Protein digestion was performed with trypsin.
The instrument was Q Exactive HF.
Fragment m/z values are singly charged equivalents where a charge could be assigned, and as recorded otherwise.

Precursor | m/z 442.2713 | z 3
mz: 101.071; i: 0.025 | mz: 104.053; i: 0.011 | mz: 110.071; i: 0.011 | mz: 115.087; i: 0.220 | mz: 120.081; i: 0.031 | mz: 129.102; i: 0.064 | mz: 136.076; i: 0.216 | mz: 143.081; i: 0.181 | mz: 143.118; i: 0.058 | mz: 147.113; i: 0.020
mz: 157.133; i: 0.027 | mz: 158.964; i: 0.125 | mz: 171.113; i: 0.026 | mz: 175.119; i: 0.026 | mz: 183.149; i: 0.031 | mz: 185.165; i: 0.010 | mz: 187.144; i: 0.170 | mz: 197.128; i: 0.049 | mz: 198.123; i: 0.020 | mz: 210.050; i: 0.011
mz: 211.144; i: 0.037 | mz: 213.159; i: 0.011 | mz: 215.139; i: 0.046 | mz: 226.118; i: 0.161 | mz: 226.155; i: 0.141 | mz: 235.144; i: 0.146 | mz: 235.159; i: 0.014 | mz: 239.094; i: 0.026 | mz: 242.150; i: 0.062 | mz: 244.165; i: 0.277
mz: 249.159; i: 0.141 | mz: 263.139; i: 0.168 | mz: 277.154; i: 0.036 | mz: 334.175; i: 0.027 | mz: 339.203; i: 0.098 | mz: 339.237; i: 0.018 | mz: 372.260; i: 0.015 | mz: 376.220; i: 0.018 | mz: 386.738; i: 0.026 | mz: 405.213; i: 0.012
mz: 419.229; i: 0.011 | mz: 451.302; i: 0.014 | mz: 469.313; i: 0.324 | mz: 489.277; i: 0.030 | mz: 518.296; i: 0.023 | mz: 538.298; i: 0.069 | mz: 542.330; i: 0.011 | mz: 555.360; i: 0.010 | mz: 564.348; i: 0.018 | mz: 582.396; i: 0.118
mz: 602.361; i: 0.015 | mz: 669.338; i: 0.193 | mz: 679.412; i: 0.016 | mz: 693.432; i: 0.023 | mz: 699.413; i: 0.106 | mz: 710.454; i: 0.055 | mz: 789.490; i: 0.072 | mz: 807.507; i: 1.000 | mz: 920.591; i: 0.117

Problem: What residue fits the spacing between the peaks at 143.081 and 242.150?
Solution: The residue matching the gap of 99.069 is valine (V), residue mass 99.068.

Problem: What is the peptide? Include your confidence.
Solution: AAVYLPQIPKPK
Confidence: 99%

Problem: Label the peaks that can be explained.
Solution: 807.507 is y(7)+ | 469.313 is y(4)+ | 244.165 is y(2)+ | 115.087 is a(2)+ | 136.076 is imm Y | 143.081 is b(2)+ | 263.139 is internal-VY | 226.118 is internal-PQ | 235.144 is internal-VY-CO | 226.155 is y(2)-H2O+ | 249.159 is internal-YL-CO | 582.396 is y(5)+ | 920.591 is y(8)+ | 339.203 is internal-LPQ | 129.102 is y(1)-H2O+ | 242.150 is b(3)+ | 143.118 is internal-AV-CO | 710.454 is y(6)+ | 211.144 is internal-LP | 277.154 is internal-YL | 183.149 is internal-LP-CO | 334.175 is internal-AVY | 171.113 is internal-AV | 101.071 is imm Q | 693.432 is y(6)-NH3+ | 518.296 is b(5)+ | 147.113 is y(1)+ | 198.123 is internal-PQ-CO | 376.220 is internal-VYL | 564.348 is internal-PQIPK | 339.237 is internal-IPK | 372.260 is y(3)+ | 235.159 is y(4)++ | 451.302 is y(4)-H2O+ | 405.213 is b(4)+ | 542.330 is y(9)++

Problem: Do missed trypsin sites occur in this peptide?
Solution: There are none.

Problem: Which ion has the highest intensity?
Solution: m/z 807.507, ion y(7)+, the last 7 residues (PQIPKPK), charge 1+.